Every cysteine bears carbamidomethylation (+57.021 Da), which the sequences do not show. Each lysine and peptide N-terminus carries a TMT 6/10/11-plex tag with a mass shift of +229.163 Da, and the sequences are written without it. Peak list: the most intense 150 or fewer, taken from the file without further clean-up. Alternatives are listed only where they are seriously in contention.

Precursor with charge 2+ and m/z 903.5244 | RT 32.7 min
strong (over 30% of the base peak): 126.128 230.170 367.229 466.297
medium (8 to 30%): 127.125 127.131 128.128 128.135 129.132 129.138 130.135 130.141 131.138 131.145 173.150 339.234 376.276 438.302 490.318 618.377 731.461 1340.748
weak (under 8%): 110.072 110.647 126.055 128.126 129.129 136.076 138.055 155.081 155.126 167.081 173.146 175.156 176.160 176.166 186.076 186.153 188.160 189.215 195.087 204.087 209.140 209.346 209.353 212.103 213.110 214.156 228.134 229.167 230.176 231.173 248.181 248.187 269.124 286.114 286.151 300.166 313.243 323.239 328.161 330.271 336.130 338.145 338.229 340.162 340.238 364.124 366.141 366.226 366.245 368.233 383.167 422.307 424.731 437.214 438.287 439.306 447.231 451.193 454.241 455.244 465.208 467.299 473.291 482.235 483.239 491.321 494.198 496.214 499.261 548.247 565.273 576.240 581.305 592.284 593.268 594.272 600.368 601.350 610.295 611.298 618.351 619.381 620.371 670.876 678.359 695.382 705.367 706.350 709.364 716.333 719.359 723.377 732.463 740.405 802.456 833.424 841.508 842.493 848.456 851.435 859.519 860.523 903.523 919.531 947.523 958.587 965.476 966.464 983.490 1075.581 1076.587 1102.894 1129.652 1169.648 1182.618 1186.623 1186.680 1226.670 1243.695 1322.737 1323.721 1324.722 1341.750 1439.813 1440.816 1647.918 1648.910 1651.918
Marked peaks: 110.07 imm(H), 126.13 reporter, 127.13 reporter, 127.13 reporter, 128.13 reporter, 128.13 reporter, 128.14 reporter, 129.13 reporter, 129.13 reporter, 129.14 reporter, 130.14 reporter, 130.14 reporter, 131.14 reporter, 131.15 reporter, 155.08 internal PG, 212.10 internal PGG, 228.13 internal VQ, 230.17 intact tag, 231.17 intact tag isotope, 269.12 internal PGGG, 286.11 internal GGGN, 328.16 internal GGNV, 339.23 a1+, 340.24 a1+ isotope, 367.23 b1+, 368.23 b1+ isotope, 376.28 y1+, 383.17 internal PGGGN, 424.73 b7++, 438.30 a2+, 439.31 a2+ isotope, 466.30 b2+, 467.30 b2+ isotope, 473.29 y2-NH3+, 482.24 internal PGGGNV, 483.24 internal PGGGNV isotope, 490.32 y2+, 491.32 y2+ isotope, 600.37 y3-H2O+, 601.35 y3-NH3+, 618.38 y3+, 619.38 y3+ isotope, 620.37 b4+, 670.88 y11++, 731.46 y4+, 732.46 y4+ isotope, 842.49 y5-NH3+, 848.46 b7+, 859.52 y5+, 860.52 y5+ isotope, 903.52 parent++, 919.53 a8+, 947.52 b8+, 958.59 y6+, 1075.58 b9+, 1076.59 b9+ isotope, 1129.65 y8+, 1169.65 y9-NH3+, 1186.68 y9+, 1226.67 y10-NH3+, 1243.70 y10+, 1323.72 y11-NH3+, 1324.72 y11-NH3+ isotope, 1340.75 y11+, 1341.75 y11+ isotope, 1439.81 y12+, 1440.82 y12+ isotope
Best candidate: HVPGGGNVQIQNK (very high, 99%)
PTMs: only the fixed ones
Formula: C73[13C]8H134N22[15N]2O22
Precursor mass error: +1.6 ppm
Backbone bonds with an ion: 11 of 12
Order not shown by the fragments: G6-N7

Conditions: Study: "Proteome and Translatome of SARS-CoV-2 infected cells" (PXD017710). The biological material was derived from Homo sapiens. Sample conditions: run type: fraction series; material: cells; fraction: 5. Digestion: trypsin. Mass spectrometer: Q Exactive HF. Fragmentation method: HCD.